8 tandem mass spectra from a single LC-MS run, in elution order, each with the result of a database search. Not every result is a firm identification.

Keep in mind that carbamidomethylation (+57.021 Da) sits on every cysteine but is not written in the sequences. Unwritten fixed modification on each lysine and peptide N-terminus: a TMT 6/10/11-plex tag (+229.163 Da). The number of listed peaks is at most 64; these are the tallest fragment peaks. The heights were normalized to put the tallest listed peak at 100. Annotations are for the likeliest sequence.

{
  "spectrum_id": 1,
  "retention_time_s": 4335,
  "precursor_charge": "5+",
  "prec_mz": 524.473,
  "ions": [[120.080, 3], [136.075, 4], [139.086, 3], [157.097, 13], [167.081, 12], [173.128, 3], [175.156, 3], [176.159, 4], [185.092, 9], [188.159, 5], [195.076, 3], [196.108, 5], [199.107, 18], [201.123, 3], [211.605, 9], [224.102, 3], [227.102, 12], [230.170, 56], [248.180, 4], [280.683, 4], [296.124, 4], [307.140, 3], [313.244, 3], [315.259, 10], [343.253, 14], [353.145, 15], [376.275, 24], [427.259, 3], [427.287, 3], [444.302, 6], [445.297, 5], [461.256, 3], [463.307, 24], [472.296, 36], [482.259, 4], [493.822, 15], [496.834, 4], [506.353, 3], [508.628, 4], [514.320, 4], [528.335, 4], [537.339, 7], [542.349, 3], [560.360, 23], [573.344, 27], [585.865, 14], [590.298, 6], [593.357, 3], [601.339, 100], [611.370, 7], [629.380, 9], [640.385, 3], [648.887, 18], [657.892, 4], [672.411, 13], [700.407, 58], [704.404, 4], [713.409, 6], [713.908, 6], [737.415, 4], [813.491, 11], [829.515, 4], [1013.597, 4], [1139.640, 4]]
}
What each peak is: 376.275 is y1; 463.307 is y2; 560.360 is y3; 280.683 is y3++; 343.253 is b1; 472.296 is b2; 601.339 is b3; 700.407 is b4; 813.491 is b5; 445.297 is y2-H2O; 542.349 is y3-H2O; 629.380 is y4-H3PO4; 493.822 is y5-H3PO4++; 537.339 is y6-H3PO4++; 585.865 is y7-H3PO4++; 657.892 is y9-H3PO4++; 315.259 is a1; 444.302 is a2; 573.344 is a3; 672.411 is a4; 157.097 is int(SP-CO); 167.081 is int(SP-H2O); 185.092 is int(SP); 199.107 is int(PE-CO); 227.102 is int(PE); 230.170 is whole tag
Putative peptide: IEEVLS(ph)PEGSPSKS(ph)PSK, probability 95%
Theoretical neutral mass: 2617.3262 Da
Protein: Gamma-adducin (ADD3, Q9UEY8)

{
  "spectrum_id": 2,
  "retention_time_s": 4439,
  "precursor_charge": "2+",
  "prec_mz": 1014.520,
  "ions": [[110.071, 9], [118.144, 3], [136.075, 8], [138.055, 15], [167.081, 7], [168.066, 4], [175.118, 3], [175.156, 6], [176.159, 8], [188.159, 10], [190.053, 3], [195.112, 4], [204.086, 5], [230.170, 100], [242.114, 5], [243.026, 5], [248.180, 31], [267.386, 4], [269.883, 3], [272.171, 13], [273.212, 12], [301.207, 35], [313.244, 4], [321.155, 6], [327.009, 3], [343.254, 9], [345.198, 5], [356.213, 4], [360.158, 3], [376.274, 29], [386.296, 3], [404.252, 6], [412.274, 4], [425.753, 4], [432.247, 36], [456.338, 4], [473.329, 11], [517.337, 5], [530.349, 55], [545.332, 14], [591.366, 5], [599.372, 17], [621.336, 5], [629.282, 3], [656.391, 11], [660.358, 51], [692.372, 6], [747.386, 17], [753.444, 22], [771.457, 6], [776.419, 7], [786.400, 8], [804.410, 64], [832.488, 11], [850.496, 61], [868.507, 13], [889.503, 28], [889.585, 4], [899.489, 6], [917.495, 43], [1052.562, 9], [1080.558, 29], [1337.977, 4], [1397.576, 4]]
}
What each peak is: 376.274 is y1; 530.349 is y3; 301.207 is b1; 432.247 is b2; 545.332 is b3; 660.358 is b4; 747.386 is b5; 804.410 is b6; 917.495 is b7; 1080.558 is b8; 599.372 is y4-H3PO4; 656.391 is y5-H3PO4; 753.444 is y6-H3PO4; 850.496 is y7-H3PO4; 425.753 is y7-H3PO4++; 786.400 is b6-H2O; 899.489 is b7-H2O; 273.212 is a1; 404.252 is a2; 517.337 is a3; 776.419 is a6; 889.503 is a7; 1052.562 is a8; 195.112 is int(PP); 360.158 is int(MLD); 136.075 is Imm-Y; 230.170 is whole tag
Putative peptide: AMLDSGIYPPGS(ph)PGK, probability 99%
Theoretical neutral mass: 2027.0205 Da
Protein: SNARE-associated protein Snapin (SNAPIN, O95295)

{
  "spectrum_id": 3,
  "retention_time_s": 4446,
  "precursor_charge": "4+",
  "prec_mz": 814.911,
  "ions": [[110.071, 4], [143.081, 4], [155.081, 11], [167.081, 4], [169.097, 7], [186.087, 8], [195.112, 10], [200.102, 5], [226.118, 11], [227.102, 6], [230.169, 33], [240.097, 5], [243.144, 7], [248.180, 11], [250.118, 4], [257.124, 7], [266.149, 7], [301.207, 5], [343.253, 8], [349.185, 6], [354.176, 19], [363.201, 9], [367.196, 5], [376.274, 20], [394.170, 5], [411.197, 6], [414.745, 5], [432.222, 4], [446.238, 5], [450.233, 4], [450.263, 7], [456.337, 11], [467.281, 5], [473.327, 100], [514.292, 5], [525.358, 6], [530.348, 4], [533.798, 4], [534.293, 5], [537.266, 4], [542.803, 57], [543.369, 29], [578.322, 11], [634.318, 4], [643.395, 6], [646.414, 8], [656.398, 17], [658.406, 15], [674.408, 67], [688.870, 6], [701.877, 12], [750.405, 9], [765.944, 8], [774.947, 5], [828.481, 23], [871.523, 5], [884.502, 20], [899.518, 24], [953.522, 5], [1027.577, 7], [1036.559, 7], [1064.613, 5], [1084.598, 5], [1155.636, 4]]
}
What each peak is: 376.274 is y1; 473.327 is y2; 658.406 is y4; 884.502 is y6; 343.253 is b1; 456.337 is b2; 543.369 is b3; 674.408 is b4; 828.481 is b6; 899.518 is b7; 1027.577 is b8; 1084.598 is b9; 1155.636 is b10; 953.522 is y7-H3PO4; 525.358 is b3-H2O; 656.398 is b4-H2O; 646.414 is a4; 871.523 is a7; 143.081 is int(AA); 155.081 is int(PG); 169.097 is int(PA); 186.087 is int(QG); 195.112 is int(PP); 200.102 is int(AQ); 226.118 is int(QP); 227.102 is int(EP); 257.124 is int(GAQ); 266.149 is int(PPA); 354.176 is int(PGAQ); 363.201 is int(PPPA); 367.196 is int(PPAT); 411.197 is int(PGAQG); 230.169 is whole tag
Putative peptide: LLSMPGAQGAAAAGSEPPPATTS(ph)PEGQPK, probability 85%; alternatively LLSMPGAQGAAAAGS(ph)EPPPATTSPEGQPK, probability 5%
Theoretical neutral mass: 3255.6252 Da
Protein: Histone-lysine N-methyltransferase EHMT2 (EHMT2, Q96KQ7)

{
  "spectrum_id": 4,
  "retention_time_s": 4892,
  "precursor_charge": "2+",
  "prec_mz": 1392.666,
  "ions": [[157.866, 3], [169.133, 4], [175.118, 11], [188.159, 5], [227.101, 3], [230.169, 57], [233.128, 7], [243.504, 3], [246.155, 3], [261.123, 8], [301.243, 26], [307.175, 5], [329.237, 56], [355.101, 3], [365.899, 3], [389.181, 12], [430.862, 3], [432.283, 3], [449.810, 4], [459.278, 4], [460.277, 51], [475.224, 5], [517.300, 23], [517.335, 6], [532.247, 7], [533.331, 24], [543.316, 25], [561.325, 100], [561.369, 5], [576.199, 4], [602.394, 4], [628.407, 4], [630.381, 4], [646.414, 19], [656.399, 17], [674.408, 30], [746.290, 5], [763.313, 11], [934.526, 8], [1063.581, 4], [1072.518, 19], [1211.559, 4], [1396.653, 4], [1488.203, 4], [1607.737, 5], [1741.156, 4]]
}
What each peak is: 175.118 is y1; 475.224 is y4; 532.247 is y5; 763.313 is y7; 1072.518 is y10; 329.237 is b1; 460.277 is b2; 561.325 is b3; 674.408 is b4; 934.526 is b6; 746.290 is y7-NH3; 1396.653 is y14-H3PO4; 543.316 is b3-H2O; 656.399 is b4-H2O; 301.243 is a1; 432.283 is a2; 533.331 is a3; 646.414 is a4; 233.128 is int(PY-CO); 261.123 is int(PY); 389.181 is int(PYQ); 230.169 is whole tag
Putative peptide: VMTIPYQPMPASS(ph)PVICAGGQDR, probability 85%; alternatively VMTIPYQPMPAS(ph)SPVICAGGQDR, probability 10%
Theoretical neutral mass: 2783.3049 Da
Protein: Poly(rC)-binding protein 1 (PCBP1, Q15365)

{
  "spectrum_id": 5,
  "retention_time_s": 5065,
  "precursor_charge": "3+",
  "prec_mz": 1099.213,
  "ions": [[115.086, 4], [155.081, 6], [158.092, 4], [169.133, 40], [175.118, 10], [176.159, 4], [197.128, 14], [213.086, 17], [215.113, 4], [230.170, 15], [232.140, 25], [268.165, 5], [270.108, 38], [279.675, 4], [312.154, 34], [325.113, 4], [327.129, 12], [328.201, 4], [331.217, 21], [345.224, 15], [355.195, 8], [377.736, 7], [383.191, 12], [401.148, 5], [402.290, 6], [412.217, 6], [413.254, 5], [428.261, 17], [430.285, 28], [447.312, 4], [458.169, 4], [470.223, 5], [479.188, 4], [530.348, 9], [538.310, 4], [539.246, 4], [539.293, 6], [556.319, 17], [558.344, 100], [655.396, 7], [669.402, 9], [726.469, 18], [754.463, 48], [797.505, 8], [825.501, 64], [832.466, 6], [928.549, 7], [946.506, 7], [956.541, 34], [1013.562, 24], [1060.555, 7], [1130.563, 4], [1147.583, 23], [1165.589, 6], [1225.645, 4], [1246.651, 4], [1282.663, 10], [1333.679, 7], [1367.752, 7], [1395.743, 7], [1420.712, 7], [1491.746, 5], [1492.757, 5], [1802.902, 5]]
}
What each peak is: 175.118 is y1; 232.140 is y2; 345.224 is y3; 331.217 is b1; 430.285 is b2; 558.344 is b3; 655.396 is b4; 754.463 is b5; 825.501 is b6; 956.541 is b7; 1013.562 is b8; 1225.645 is b10; 1282.663 is b11; 1395.743 is b12; 158.092 is y1-NH3; 215.113 is y2-NH3; 328.201 is y3-NH3; 428.261 is y4-H3PO4; 556.319 is y5-H3PO4; 669.402 is y6-H3PO4; 832.466 is y7-H3PO4; 946.506 is y8-H3PO4; 1060.555 is y9-H3PO4; 1147.583 is y10-H3PO4; 1246.651 is y11-H3PO4; 1333.679 is y12-H3PO4; 1420.712 is y13-H3PO4; 1491.746 is y14-H3PO4; 1802.902 is y17-H3PO4; 402.290 is a2; 530.348 is a3; 726.469 is a5; 797.505 is a6; 928.549 is a7; 1367.752 is a12; 155.081 is int(GP); 169.133 is int(PV-CO); 197.128 is int(PV); 213.086 is int(PD); 268.165 is int(PVA); 270.108 is int(GPD); 312.154 is int(PVD); 327.129 is int(GPDG); 383.191 is int(PDGL); 401.148 is int(MGPD); 470.223 is int(PVDAS); 479.188 is int(SNNY); 230.170 is whole tag; 1492.757 is y14-H3PO4 M+1
Putative peptide: TVQPVAMGPDGLPVDASSVSNNYIQT(ph)LGR, probability 99%
Theoretical neutral mass: 3294.6158 Da
Protein: Catenin delta-1 (CTNND1, O60716)

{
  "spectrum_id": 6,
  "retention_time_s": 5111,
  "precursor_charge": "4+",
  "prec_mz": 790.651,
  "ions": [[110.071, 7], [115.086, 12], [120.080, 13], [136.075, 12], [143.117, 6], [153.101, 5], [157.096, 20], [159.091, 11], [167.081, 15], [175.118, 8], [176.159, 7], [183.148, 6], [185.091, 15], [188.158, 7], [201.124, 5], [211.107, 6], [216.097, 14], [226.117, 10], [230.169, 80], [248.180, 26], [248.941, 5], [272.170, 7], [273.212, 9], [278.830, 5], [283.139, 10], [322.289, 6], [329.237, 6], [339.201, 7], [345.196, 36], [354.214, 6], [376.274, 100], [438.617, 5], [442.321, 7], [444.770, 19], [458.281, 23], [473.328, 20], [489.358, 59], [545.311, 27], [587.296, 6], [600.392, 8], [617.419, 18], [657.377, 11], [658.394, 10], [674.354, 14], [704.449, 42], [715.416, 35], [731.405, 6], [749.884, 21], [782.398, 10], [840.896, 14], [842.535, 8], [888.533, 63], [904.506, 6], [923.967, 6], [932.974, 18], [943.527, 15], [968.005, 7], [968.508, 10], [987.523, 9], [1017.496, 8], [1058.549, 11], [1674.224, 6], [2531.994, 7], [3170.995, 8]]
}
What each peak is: 376.274 is y1; 489.358 is y2; 617.419 is y3; 704.449 is y4; 888.533 is y6; 444.770 is y6++; 968.005 is y15++; 345.196 is b1; 458.281 is b2; 545.311 is b3; 658.394 is b4; 715.416 is b5; 943.527 is b7; 1058.549 is b8; 600.392 is y3-NH3; 749.884 is b12-H3PO4++; 157.096 is int(GV); 167.081 is int(PS-H2O); 185.091 is int(PS); 201.124 is int(LS); 216.097 is int(TN); 226.117 is int(PQ); 283.139 is int(PQG); 230.169 is whole tag; 968.508 is y15++ M+1
Putative peptide: DLSLGLDDS(ph)RTNT(ph)PQGVLPSSQLK, probability 65%; alternatively DLSLGLDDSRT(ph)NT(ph)PQGVLPSSQLK, probability 35%
Protein: Cyclin-dependent kinase 13 (CDK13, Q14004)

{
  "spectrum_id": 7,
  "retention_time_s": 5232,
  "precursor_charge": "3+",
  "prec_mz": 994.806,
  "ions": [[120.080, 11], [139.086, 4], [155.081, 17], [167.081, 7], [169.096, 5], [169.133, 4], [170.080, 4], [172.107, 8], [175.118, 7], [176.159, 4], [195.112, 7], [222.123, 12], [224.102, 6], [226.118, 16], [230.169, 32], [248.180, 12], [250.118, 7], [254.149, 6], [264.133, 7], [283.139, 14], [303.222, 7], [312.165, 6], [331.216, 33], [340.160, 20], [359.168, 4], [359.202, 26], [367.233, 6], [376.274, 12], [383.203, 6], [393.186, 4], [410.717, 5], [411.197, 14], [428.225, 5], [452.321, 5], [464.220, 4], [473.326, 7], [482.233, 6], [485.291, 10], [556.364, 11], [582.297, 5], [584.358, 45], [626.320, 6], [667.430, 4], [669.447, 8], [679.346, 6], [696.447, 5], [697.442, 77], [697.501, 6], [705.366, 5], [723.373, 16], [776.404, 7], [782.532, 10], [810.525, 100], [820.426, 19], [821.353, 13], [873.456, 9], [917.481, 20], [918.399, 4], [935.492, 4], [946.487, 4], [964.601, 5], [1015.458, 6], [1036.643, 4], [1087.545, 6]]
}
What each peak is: 175.118 is y1; 359.202 is y3; 821.353 is y7; 918.399 is y8; 1015.458 is y9; 331.216 is b1; 485.291 is b3; 584.358 is b4; 697.442 is b5; 810.525 is b6; 964.601 is b8; 428.225 is y4-H3PO4; 626.320 is y6-H3PO4; 723.373 is y7-H3PO4; 820.426 is y8-H3PO4; 410.717 is y8-H3PO4++; 917.481 is y9-H3PO4; 303.222 is a1; 556.364 is a4; 669.447 is a5; 782.532 is a6; 155.081 is int(PG); 195.112 is int(PP); 226.118 is int(PGA); 254.149 is int(PGV); 283.139 is int(PGAG); 340.160 is int(PGAGG); 367.233 is int(PGVL); 411.197 is int(PGAGGA); 120.080 is Imm-F; 230.169 is whole tag
Putative peptide: TPGVLLPGAGGAAGFGM(ox)TS(ph)PPPPTS(ph)PSR, probability 80%; alternatively TPGVLLPGAGGAAGFGM(ox)T(ph)SPPPPTS(ph)PSR, probability 10%

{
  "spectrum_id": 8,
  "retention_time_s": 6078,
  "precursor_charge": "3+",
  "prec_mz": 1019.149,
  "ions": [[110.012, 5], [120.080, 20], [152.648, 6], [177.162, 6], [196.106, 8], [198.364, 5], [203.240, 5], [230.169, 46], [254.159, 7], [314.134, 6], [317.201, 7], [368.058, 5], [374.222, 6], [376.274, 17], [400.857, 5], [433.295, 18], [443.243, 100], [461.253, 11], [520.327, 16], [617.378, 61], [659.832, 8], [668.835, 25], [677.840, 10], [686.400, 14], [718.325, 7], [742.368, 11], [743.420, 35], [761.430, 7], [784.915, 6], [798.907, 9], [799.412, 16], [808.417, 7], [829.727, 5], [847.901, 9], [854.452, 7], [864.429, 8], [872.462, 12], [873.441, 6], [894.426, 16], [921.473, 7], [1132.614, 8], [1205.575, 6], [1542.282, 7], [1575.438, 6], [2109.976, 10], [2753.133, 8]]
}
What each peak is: 376.274 is y1; 433.295 is y2; 520.327 is y3; 617.378 is y4; 317.201 is b1; 374.222 is b2; 847.901 is b13++; 686.400 is y5-H3PO4; 743.420 is y6-H3PO4; 872.462 is y7-H3PO4; 1132.614 is y9-H3PO4; 443.243 is b3-H3PO4; 668.835 is b11-H3PO4++; 742.368 is b12-H3PO4++; 798.907 is b13-H3PO4++; 864.429 is b14-H3PO4++; 254.159 is int(PR); 314.134 is int(PTD); 120.080 is Imm-F; 230.169 is whole tag; 799.412 is b13-H3PO4++ M+1
Putative peptide: SGS(ph)PRPTEPTDFLMLFEGS(ph)PSGK, probability 55%; alternatively SGSPRPTEPT(ph)DFLMLFEGS(ph)PSGK, probability 25%; alternatively SGSPRPT(ph)EPTDFLMLFEGS(ph)PSGK, probability 15%
Protein: Centrosomal protein of 131 kDa (CEP131, Q9UPN4)

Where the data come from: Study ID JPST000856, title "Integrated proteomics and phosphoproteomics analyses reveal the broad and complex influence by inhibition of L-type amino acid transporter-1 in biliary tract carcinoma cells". Taxonomy: Homo sapiens. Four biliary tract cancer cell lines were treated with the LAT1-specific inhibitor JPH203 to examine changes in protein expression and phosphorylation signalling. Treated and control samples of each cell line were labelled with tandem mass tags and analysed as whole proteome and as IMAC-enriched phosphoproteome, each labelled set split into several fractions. Recorded for this sample: strain: KKU-213; material: biliary tract cancer cells; extract: IMAC phosphopeptide enrichment. Protease used: trypsin. The mass spectrometer was Q Exactive.